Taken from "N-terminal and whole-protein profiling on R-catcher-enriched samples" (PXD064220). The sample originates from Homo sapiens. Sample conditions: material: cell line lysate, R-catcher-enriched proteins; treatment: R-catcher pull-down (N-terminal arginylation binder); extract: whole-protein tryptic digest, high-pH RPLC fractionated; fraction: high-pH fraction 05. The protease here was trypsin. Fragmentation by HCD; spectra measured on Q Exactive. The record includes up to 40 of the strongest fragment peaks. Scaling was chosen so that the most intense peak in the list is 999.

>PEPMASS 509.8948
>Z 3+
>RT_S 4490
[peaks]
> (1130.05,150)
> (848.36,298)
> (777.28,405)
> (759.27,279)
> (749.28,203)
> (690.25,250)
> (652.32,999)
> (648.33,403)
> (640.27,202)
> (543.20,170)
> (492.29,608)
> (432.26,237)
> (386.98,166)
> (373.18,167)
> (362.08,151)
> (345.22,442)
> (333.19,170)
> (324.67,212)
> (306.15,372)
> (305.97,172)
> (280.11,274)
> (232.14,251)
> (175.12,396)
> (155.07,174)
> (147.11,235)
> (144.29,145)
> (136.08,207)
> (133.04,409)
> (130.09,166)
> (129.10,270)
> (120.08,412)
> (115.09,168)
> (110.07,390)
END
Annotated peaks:
175.12,y1 +R
232.14,y2 +G
345.22,y3 +I
492.29,y4 +F
652.32,y5 +C(+57.02)
690.25,b5
777.28,b6 +S
543.20,b4-H2O
759.27,b6-H2O
373.18,a3
749.28,a6
120.08,F immonium
133.04,C(cam) immonium
Suggested sequence: ERDC(+57.02)ESVC(+57.02)FIGR
Chance of being right: 0.99
Formula: C61H98N20O22S2; Theoretical neutral mass: 1526.6606 Da; Precursor error: +1.3 ppm; Share of listed intensity explained: 52%; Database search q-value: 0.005; Source protein: General transcription factor 3C polypeptide 1 (GTF3C1, Q12789); Protein positions: 1974-1985; Protein's organism: Homo sapiens; Measured neutral mass: 1526.663 Da